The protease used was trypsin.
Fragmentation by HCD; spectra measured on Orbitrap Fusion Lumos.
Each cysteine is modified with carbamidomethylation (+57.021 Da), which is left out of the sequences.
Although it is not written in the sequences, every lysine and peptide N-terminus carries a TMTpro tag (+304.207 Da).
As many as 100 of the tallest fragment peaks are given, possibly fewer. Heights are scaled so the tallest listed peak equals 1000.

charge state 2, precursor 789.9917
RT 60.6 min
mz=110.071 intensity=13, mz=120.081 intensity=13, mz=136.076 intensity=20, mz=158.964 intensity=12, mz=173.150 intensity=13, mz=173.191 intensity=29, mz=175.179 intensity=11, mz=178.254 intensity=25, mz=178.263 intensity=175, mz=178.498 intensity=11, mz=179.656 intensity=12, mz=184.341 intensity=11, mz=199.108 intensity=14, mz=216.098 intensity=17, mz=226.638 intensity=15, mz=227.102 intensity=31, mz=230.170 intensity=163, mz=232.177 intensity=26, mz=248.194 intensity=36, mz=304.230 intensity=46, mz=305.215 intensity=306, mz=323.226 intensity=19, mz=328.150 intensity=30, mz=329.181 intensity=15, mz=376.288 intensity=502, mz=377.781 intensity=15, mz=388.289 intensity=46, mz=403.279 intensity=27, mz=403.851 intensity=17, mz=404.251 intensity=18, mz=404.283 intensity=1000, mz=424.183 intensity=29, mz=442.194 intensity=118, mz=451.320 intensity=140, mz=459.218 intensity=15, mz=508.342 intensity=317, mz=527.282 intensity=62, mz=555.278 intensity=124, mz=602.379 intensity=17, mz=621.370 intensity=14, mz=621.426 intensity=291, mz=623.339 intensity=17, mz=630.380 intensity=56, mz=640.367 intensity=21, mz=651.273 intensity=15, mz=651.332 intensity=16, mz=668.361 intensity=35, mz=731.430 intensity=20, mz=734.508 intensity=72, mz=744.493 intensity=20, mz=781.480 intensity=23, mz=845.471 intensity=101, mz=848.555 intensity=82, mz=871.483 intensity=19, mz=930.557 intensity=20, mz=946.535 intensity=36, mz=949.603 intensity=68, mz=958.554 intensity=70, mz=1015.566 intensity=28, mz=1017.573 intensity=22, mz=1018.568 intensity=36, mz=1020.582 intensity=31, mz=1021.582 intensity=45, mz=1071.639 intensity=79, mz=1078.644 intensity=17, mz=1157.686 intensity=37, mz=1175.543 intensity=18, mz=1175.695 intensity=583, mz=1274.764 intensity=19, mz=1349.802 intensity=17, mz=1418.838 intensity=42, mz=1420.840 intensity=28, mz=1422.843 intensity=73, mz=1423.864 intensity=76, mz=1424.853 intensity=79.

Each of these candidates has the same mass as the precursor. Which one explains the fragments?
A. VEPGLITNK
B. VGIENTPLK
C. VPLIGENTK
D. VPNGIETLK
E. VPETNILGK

E = VPETNILGK. A count of matched b and y ions gives 5 for A, 4 for B, 4 for C, 5 for D and 14 for E.

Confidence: 99%
Fragment annotation: 404.283 is b(1)+, 1175.695 is y(8)+, 376.288 is a(1)+, 508.342 is y(2)+, 305.215 is intact tag, 621.426 is y(3)+, 451.320 is y(1)+, 555.278 is int. PETNI, 442.194 is int. PETN, 845.471 is b(5)+, 848.555 is y(5)+, 1071.639 is b(7)+, 734.508 is y(4)+, 958.554 is b(6)+, 949.603 is y(6)+, 630.380 is b(3)+, 1157.686 is y(8)-H2O+, 668.361 is int. PETNIL, 227.102 is int. PE, 328.150 is int. PET, 781.480 is precursor-NH3++, 731.430 is b(4)+, 930.557 is a(6)+, 602.379 is a(3)+, 216.098 is int. TN, 1078.644 is y(7)+, 329.181 is int. TNI, 199.108 is int. PE-CO